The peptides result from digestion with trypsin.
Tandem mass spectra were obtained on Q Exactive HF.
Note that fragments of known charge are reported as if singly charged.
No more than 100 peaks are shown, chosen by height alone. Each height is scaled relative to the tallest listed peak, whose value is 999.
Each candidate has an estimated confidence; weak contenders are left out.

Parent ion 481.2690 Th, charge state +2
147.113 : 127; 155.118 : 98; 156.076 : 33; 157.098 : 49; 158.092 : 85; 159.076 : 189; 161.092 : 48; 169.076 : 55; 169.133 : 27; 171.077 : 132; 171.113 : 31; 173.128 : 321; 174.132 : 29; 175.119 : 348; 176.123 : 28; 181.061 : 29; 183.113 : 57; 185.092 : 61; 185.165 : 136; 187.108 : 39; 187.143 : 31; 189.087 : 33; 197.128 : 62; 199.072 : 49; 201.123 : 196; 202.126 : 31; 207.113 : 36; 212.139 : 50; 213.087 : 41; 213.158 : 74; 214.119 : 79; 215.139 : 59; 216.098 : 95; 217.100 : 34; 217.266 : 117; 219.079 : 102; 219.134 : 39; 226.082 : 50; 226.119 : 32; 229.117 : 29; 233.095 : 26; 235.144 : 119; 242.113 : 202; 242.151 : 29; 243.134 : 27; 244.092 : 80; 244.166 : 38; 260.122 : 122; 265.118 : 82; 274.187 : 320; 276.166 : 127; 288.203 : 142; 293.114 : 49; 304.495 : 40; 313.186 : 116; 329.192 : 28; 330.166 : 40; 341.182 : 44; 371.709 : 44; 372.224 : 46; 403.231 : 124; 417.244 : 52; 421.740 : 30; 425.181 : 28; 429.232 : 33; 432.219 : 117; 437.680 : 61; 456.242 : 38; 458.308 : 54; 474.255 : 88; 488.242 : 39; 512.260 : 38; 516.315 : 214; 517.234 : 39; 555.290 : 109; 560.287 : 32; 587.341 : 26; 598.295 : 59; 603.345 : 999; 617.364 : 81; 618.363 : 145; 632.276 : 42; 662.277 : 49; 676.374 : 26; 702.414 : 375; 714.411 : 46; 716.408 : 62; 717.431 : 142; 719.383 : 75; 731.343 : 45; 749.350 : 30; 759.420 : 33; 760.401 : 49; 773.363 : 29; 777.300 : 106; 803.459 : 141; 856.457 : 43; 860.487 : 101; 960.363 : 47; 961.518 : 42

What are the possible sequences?
TGTVSLEVR
How sure: 99%
Next best: nothing close

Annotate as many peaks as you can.
158.092 = y1-NH3 | 159.076 = b2 | 175.119 = y1 | 176.123 = y1 M+1 | 242.113 = b3-H2O | 260.122 = b3 | 274.187 = y2 | 330.166 = int(SLE) | 341.182 = b4-H2O | 403.231 = y3 | 421.740 = y8-H2O 2+ | 429.232 = int(VSLE) | 516.315 = y4 | 603.345 = y5 | 702.414 = y6 | 803.459 = y7 | 860.487 = y8

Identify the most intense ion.
Assignment for m/z 603.345: y5, i.e. the last 5 residues (SLEVR), charge 1+.